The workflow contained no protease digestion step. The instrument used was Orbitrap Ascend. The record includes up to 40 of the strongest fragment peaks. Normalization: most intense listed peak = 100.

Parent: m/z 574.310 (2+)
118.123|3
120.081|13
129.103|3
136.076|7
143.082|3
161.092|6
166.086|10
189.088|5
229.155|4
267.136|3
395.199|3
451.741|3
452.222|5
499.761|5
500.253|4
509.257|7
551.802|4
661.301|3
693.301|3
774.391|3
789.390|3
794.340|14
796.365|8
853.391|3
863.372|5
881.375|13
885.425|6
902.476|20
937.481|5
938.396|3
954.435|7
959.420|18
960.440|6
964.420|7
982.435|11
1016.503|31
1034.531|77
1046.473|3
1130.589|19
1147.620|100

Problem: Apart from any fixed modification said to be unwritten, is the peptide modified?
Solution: Nope.

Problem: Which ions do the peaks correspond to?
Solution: {"imm. Y": 136.076, "b7++": 451.741, "b8-H2O++": 499.761, "b8-NH3++": 500.253, "y8-NH3++": 509.257, "internal PYRED": 661.301, "b6": 774.391, "internal PYREDK": 789.390, "b7": 902.476, "y7": 937.481, "b8": 1016.503, "y8": 1034.531, "prec": 1147.620}

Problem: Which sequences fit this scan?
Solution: IPYREDKNL - very high

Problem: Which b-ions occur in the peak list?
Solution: b6, b7 and b8.

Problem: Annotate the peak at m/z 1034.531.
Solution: The peak at m/z 1034.531 is y8: the last 8 residues (PYREDKNL), charge 1+.

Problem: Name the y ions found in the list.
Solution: y7 and y8.

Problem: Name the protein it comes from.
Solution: Casein kinase I isoform alpha (CSNK1A1, P48729), residues 173 to 181.